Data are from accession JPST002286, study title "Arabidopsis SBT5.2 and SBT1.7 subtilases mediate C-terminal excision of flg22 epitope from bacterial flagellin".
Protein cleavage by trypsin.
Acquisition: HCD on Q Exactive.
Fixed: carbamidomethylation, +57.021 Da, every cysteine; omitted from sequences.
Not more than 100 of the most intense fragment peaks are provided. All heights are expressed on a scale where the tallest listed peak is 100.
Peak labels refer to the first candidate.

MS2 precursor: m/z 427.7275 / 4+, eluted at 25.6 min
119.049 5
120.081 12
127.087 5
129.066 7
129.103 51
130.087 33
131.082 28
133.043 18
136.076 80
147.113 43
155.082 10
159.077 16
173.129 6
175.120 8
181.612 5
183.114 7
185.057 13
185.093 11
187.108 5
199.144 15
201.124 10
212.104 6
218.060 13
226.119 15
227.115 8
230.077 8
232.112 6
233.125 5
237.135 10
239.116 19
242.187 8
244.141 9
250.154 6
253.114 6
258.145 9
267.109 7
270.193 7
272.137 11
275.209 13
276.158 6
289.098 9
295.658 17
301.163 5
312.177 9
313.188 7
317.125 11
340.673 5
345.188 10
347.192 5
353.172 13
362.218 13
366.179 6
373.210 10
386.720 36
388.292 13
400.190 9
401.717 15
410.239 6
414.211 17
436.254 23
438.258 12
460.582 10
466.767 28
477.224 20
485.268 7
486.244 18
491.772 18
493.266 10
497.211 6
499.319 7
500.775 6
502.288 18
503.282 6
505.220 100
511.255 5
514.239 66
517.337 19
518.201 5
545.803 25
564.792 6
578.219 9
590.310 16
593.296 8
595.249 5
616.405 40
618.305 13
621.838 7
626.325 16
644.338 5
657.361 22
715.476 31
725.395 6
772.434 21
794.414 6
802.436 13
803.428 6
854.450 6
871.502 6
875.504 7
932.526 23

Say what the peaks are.
129.103 y1-H2O; 130.087 y1-NH3; 133.043 imm C(cam); 147.113 y1; 227.115 b2-NH3; 244.141 b2; 253.114 b4^2; 275.209 y2; 289.098 AGC internal; 345.188 b3; 353.172 b6^2; 388.292 y3; 438.258 y7^2; 466.767 y8^2; 477.224 a4; 502.288 y9^2; 505.220 b4; 517.337 y4; 545.803 y10^2; 590.310 a5; 616.405 y5; 618.305 b5; 715.476 y6; 854.450 parent^2; 875.504 y7; 932.526 y8

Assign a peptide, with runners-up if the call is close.
SRTCISAGCVVELKK (99%)

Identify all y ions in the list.
y1, y2, y3, y4, y5, y6, y7, y8, y9 and y10.

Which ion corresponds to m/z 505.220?
That peak, m/z 505.220, is b4: the first 4 residues (SRTC), charge 1+.